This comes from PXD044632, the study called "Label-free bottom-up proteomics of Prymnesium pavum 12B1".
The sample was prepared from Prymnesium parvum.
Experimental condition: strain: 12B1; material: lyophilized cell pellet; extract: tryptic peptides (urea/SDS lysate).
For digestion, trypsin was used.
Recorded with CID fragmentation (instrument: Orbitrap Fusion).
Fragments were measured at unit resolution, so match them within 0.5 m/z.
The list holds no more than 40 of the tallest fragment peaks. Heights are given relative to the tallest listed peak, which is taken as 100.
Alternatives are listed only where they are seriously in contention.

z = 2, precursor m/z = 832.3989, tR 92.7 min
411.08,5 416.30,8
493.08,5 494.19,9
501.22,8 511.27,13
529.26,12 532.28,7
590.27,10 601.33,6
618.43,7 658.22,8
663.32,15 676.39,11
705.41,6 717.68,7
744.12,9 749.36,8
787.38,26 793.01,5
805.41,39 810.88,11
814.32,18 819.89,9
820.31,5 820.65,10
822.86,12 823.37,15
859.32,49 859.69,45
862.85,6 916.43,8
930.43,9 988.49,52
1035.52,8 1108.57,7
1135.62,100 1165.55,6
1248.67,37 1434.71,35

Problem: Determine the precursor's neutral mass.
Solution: Taking the proton mass 1.00728 off the m/z and then multiplying by 2 gives 1662.783 Da.

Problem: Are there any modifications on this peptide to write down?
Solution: Negative.

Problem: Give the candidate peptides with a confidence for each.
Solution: TQGEIFEPVMEEVR - near certain, 99%

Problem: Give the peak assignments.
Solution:
416.30,b4
501.22,a5
511.27,b5-H2O
529.26,b5
532.28,y4
658.22,b6-H2O
663.32,y5
676.39,b6
787.38,b7-H2O
805.41,b7
823.37,prec-H2O++
859.32,y7
988.49,y8
1135.62,y9
1248.67,y10
1434.71,y12

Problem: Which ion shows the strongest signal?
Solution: At m/z 1135.62: y9, corresponding to the last 9 residues (FEPVMEEVR), charge 1+.

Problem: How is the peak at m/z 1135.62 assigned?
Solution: The peak at m/z 1135.62 is the ion y9, which here means the last 9 residues (FEPVMEEVR), charge 1+.